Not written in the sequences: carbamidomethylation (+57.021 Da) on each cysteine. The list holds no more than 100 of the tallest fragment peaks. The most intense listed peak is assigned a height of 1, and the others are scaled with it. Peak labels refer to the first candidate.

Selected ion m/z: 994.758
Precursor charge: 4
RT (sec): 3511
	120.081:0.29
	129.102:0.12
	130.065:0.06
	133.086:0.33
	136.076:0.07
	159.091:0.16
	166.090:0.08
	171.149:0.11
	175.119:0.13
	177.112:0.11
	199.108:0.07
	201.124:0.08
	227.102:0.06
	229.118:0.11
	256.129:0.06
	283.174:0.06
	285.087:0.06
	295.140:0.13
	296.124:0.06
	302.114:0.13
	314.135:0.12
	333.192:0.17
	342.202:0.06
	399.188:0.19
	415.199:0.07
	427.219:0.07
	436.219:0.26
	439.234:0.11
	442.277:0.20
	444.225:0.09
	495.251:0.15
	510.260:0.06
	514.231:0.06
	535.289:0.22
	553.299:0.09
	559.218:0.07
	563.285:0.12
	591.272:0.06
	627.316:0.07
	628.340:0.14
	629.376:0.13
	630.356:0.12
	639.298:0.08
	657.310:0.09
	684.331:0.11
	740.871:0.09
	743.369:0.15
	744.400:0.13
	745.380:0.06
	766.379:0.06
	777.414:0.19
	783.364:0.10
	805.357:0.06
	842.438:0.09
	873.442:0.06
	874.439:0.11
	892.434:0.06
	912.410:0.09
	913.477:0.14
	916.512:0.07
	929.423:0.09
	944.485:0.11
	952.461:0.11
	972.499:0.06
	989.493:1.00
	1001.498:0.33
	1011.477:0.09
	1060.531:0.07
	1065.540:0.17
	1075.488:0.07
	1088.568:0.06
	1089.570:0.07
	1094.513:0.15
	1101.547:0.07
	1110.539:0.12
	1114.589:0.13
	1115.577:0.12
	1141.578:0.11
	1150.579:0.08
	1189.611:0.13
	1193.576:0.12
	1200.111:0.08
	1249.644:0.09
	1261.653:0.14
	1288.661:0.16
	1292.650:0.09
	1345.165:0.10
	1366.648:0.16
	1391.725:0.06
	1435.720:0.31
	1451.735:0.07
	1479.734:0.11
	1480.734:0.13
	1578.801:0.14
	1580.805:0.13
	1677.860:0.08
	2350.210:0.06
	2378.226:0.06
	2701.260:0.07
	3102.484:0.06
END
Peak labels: y2 +WK (333.192) | y4 +TE (563.285) | y6 +TI (777.414) | y7 +D (892.434) | y8 +P (989.493) | y8++ (495.251) | y9 +V (1088.568) | y10 +T (1189.611) | b3 +KYF (439.234) | b6 +PET (766.379) | b7 +W (952.461) | b8 +I (1065.540) | b10 +WD (1366.648) | b11 +L (1479.734) | b12 +V (1578.801) | b13 +V (1677.860) | y1-H2O (129.102) | y3-H2O (444.225) | y7-H2O (874.439) | b25-H2O++ (1435.720) | a11 (1451.735) | internal PDT-H2O (296.124) | internal PDT (314.135) | internal IWD (415.199) | internal PDTI (427.219) | internal PETW (514.231) | internal PETWI (627.316) | internal PDTITE (657.310) | Imm-F (120.081) | Imm-Y (136.076) | Imm-W (159.091) | y9 M+1 (1089.570) | b11 M+1 (1480.734)
Leading candidate: KYFPETWIWDLVVVSSSGVHEVEVTVPDTITEWK
Reliability: highly likely, 90%
Cleavages seen: 15 of 33; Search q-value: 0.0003; From protein: Alpha-2-macroglobulin (A2M, Q7SIH1); Order taken from the database: K1-F3, P4-T6, W9-D10, V14-V24, T29-I30, T31-E32, W33-K34
Further peaks fit a co-eluting peptide: EVIFNSLLCPSVDFVFLGAEDGGQVLR (3+, m/z 994.51): y1 (175.119) | b2 (229.118) | b3 (342.202) | y6 (629.376) | y7 (744.400) | y8 (873.442) | b8 (916.512) | y9 (944.485) | y10 (1001.498) | y11 (1114.589) | y12 (1261.653)

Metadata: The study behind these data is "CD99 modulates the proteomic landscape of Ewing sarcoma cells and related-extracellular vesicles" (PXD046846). This sample is of Homo sapiens origin. The sample: strain: TC-71; material: extracellular vesicles from cell culture medium; health: Ewing sarcoma; medium: IMDM with 10% vesicle-depleted fetal bovine serum; time: 24 h conditioning; extract: RIPA lysate, tryptic digest. Proteolysis was carried out with trypsin. Which instrument? Q Exactive.